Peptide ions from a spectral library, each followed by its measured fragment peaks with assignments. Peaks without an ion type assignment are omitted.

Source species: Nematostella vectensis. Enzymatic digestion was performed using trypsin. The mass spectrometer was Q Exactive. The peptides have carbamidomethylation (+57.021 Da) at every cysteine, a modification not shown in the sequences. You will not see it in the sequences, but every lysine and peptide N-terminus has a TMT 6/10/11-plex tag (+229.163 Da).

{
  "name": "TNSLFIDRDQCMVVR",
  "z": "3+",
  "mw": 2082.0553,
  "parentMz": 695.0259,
  "mz_values": [101.071, 104.053, 112.087, 120.081, 133.043, 157.108, 158.092, 175.118, 201.123, 202.081, 230.169, 257.160, 274.187, 303.222, 315.165, 331.216, 356.227, 373.254, 445.259, 504.296, 532.293, 588.831, 617.380, 645.376, 664.322, 764.445, 775.355, 792.377, 792.443, 905.522, 907.407, 1020.552, 1046.483, 1063.509, 1161.506, 1274.589, 1291.665, 1419.736, 1421.656, 1551.774, 1579.765, 1682.812, 1710.806, 1752.841, 1809.873],
  "intensity_values": [4, 12, 10, 39, 9, 4, 13, 100, 4, 3, 76, 8, 6, 4, 3, 9, 3, 4, 7, 9, 17, 5, 6, 23, 6, 3, 5, 24, 19, 4, 12, 8, 9, 27, 13, 4, 9, 9, 5, 11, 22, 16, 18, 5, 10],
  "label": ["imm. Q", "imm. M", "imm. R-NH3", "imm. F", "imm. C(cam)", "y1-H2O", "y1-NH3", "y1", "SL internal", "NS internal", "whole tag", "y2-NH3", "y2", "a1", "NSL internal", "b1", "y3-NH3", "y3", "b2", "y4", "b3", "b8^2", "a4", "b4", "y5", "a5", "y6-NH3", "y6", "b5", "b6", "y7", "b7", "y8-NH3", "y8", "y9-NH3", "y10-NH3", "b9", "b10", "y11-NH3", "y12", "b11", "a12", "b12", "y14", "b13"]
}
Probability: 99%